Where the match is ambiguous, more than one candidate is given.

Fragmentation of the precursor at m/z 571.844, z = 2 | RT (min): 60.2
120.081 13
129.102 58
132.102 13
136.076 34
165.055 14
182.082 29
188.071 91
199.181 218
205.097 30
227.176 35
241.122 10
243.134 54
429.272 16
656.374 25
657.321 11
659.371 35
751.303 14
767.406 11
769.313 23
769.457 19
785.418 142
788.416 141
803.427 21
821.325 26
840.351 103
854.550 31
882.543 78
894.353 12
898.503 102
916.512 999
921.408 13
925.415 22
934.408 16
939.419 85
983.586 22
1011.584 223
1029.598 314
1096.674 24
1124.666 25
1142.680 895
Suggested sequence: IIKERELEL 99%
Molecular formula: C51H91N13O16
Calculated mass: 1141.6707 Da
Bonds covered: 7 of 8
Order not shown by the fragments: R5-E6
Annotated peaks:
y7	916.512
precursor	1142.680
y8	1029.598
b8	1011.584
a2	199.181
y6	788.416
y7-H2O	898.503
b7	882.543
y2-H2O	243.134
b2	227.176
y5	659.371
a7	854.550
a8	983.586
b6	769.457
y1	132.102

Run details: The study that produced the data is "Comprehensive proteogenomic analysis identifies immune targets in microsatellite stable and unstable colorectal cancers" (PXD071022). The origin of the sample is Homo sapiens. Protease treatment was omitted before the peptides were measured. Spectrometer: Orbitrap Ascend.